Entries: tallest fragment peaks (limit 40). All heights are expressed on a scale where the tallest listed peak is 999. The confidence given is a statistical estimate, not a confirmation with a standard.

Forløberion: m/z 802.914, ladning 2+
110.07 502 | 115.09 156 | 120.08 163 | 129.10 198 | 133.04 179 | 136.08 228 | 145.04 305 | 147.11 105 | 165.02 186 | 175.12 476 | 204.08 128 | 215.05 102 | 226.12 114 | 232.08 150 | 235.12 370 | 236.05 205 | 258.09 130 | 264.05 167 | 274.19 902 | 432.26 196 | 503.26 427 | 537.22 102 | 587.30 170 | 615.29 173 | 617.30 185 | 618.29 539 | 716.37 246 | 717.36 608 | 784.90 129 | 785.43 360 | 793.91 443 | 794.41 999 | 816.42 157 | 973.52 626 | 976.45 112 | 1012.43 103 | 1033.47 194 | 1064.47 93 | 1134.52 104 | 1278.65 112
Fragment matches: 175.12 y1, 432.26 y4, 973.52 y9, 1278.65 y12, 226.12 b2, 587.30 b11++, 615.29 b6-NH3, 793.91 precursor-H2O++, 794.41 precursor-NH3++, 110.07 immonium H
Leading candidate: QPTPAHPVMVDLSGR
Confidence: probable
Chemical formula: C69H113N21O21S
Monoisotopic mass: 1603.8141 Da
Cleavages seen: 5 of 14
Protein: Laminin subunit alpha-3 (LAMA3, Q16787)
Protein's organism: Homo sapiens
Neutral mass: 1603.813 Da
Residues whose order the peaks leave open: Q1-P2, P4-H6, P7-D11, L12-G14

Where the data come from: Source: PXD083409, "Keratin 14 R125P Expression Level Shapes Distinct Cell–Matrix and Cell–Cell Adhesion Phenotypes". Origin (species): Homo sapiens. Cells grown 72 h, crosslinked with DTBP, lysed in RIPA, cell bodies washed off, adhesion complexes scraped, acetone-precipitated, in-gel trypsin digested; nanoLC-MS/MS (UltiMate 3000, Q Exactive HF, 60 min gradient), Mascot/Scaffold spectral counting. Recorded for this sample: material: integrin adhesion complexes from keratinocytes; time: 72 h culture; extract: DTBP-crosslinked integrin adhesion complex isolation, in-gel trypsin digestion. The proteins underwent trypsin digestion. Instrument for these spectra: Q Exactive HF.